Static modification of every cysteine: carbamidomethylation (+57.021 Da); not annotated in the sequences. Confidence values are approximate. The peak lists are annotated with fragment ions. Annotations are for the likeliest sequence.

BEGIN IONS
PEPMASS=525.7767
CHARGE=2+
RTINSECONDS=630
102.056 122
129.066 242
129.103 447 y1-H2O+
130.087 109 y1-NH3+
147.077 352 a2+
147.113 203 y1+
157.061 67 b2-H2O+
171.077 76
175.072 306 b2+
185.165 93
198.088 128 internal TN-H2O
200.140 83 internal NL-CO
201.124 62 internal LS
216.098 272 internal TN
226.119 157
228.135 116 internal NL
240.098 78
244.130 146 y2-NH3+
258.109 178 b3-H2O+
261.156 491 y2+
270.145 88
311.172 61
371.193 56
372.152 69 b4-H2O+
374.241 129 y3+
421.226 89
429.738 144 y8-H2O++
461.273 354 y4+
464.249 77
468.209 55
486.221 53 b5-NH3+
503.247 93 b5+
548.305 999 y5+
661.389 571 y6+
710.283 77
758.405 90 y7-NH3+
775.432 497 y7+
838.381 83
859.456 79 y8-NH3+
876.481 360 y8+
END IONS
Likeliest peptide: SSTNLSSINK (confidence 99%)
Chemical formula: C42H75N13O18
Explained intensity: 83%
Backbone bonds with an ion: 8 of 9
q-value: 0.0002
Protein match: ABC transporter G family member 2 (PF3D7_1426500, Q8ILJ9)
Position in protein: 334-343
Species: Plasmodium falciparum
Measured neutral mass: 1049.539 Da
Residues whose order the peaks leave open: none

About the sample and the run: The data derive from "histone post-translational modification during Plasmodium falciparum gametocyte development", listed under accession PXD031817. The sample analysed here came from Plasmodium falciparum 3D7. Experimental condition: strain: 3D7; material: gametocytes; extract: acid-extracted histones, in-gel digest. Protease for the digest: trypsin. Measurements were performed with Q Exactive Plus as the instrument.